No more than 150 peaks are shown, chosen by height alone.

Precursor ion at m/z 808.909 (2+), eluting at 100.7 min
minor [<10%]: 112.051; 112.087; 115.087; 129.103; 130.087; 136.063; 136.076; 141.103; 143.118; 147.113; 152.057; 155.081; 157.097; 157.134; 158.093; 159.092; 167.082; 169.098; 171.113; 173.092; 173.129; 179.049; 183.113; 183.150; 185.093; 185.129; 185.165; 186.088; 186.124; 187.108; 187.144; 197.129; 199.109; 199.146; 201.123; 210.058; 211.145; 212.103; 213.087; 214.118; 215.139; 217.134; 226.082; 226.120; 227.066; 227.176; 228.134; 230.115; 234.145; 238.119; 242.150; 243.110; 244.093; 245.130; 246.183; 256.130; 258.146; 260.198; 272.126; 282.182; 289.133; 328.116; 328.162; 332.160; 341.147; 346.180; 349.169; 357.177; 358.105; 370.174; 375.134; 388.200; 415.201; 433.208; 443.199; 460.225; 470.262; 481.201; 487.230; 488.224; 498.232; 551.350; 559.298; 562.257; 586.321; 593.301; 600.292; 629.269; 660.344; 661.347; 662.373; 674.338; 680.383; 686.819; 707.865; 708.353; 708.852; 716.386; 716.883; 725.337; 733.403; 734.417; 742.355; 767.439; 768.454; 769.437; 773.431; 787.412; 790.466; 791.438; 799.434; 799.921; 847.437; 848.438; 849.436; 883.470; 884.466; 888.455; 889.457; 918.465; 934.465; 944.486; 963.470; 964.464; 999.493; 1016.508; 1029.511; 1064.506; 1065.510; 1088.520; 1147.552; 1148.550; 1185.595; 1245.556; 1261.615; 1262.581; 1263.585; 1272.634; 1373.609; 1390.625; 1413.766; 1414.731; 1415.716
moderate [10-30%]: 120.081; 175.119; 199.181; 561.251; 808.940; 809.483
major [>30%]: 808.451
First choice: LLQDMQDLTVNGNR (0.99)
Modified residues: none
Molecular formula: C66H113N21O24S
Calculated mass: 1615.7988 Da
Explained intensity: 20%
Cleavages seen: 11 of 13
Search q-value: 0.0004
Protein: FGFR1 oncogene partner 2 homolog (C14B1.8, Q17964)
Order not fixed by the main ion series: G12-N13
Assignments:
112.087 immonium R-NH3
158.093 y1-NH3
175.119 y1
199.181 a2
227.176 b2
346.180 y3
357.177 int(LQD)
375.134 int(QDM)
443.199 y4-NH3
460.225 y4
470.262 b4
559.298 y5
660.344 y6
661.347 y6 13C
686.819 y12-H2O^2
773.431 y7
888.455 y8
889.457 y8 13C
999.493 y9-NH3
1016.508 y9
1147.552 y10
1148.550 y10 13C
1245.556 y11-NH3
1262.581 y11
1263.585 y11 13C
1373.609 y12-NH3
1390.625 y12

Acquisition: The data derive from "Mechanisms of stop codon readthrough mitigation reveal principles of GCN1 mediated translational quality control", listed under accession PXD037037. Species in the dataset: Caenorhabditis elegans and Homo sapiens. Proteolysis: trypsin. Instrument = Q Exactive HF; fragmentation = HCD.